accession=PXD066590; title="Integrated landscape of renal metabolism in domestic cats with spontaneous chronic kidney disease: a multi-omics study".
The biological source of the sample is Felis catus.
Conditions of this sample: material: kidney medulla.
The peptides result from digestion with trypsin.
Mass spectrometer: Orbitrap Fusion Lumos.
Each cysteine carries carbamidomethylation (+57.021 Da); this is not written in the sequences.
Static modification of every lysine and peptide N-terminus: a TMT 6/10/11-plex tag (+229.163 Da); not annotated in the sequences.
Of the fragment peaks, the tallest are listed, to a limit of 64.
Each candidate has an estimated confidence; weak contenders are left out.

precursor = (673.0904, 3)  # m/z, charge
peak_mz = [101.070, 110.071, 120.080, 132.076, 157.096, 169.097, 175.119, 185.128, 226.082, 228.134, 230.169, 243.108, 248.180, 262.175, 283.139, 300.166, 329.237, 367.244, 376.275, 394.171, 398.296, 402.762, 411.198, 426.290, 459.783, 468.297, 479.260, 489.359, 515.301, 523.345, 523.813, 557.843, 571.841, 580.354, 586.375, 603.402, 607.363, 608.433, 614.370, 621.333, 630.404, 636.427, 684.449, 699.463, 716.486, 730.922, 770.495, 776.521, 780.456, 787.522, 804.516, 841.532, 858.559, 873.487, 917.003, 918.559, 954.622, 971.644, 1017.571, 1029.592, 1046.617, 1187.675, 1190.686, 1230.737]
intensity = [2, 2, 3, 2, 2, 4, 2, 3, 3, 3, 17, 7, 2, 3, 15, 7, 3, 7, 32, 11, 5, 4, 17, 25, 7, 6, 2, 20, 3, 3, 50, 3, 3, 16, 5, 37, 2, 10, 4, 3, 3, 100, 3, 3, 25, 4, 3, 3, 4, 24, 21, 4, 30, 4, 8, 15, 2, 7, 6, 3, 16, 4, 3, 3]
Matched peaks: 376.275 = y1 +K, 489.359 = y2 +L, 603.402 = y3 +N, 716.486 = y4 +L, 787.522 = y5 +A, 858.559 = y6 +A, 971.644 = y7 +L, 426.290 = b2 +PV, 523.345 = b3 +P, 636.427 = b4 +L, 804.516 = b6 +PA, 918.559 = b7 +N, 1046.617 = b8 +Q, 1230.737 = b10 +LA, 586.375 = y3-NH3, 699.463 = y4-NH3, 770.495 = y5-NH3, 841.532 = y6-NH3, 954.622 = y7-NH3, 1029.592 = b8-NH3, 398.296 = a2, 608.433 = a4, 776.521 = a6, 169.097 = internal-PA, 185.128 = internal-LA, 228.134 = internal-LN, 243.108 = internal-NQ, 283.139 = internal-PAN, 411.198 = internal-PANQ, 621.333 = internal-PLPANQ, 101.070 = Q immonium, 230.169 = cleaved tag
ID: PVPLPANQLAALNLK (confidence 99%)
Modifications: only the fixed ones; Chemical formula: C88[13C]8H163N21[15N]2O23; Monoisotopic mass: 2016.2501 Da; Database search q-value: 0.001; Organism: Felis catus; Precursor neutral mass: 2016.249 Da